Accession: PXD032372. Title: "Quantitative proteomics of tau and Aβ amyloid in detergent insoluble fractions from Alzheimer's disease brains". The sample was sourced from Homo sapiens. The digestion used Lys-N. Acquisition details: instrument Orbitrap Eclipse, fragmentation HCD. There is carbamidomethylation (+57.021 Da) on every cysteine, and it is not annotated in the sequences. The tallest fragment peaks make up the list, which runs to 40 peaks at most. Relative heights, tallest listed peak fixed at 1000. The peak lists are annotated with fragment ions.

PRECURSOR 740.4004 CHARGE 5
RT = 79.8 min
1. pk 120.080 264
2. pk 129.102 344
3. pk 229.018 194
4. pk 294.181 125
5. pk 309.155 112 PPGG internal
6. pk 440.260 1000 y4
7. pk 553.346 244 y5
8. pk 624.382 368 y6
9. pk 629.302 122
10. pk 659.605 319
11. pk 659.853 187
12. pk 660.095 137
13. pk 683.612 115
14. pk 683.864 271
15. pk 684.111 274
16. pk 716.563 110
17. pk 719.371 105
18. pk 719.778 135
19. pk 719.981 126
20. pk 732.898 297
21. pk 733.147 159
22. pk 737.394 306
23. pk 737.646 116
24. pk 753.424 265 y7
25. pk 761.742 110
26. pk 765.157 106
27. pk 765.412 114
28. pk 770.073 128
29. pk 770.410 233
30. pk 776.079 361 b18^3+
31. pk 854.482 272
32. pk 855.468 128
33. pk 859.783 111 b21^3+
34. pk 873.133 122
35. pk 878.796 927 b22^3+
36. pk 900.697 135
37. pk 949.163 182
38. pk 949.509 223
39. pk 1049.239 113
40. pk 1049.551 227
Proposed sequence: KLRRESWEREVKQLQEETPPGGPLTEALPPAR (prob. 90%)
Molecular formula: C162H265N49O50; Monoisotopic mass: 3696.9700 Da; Precursor error: -1.2 ppm; Matched intensity: 37%; Backbone bonds with an ion: 7 of 31; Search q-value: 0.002; Protein match: NADH dehydrogenase [ubiquinone] 1 beta subcomplex subunit 9 (NDUFB9, Q9Y6M9); Species: Homo sapiens; Measured neutral mass: 3696.966 Da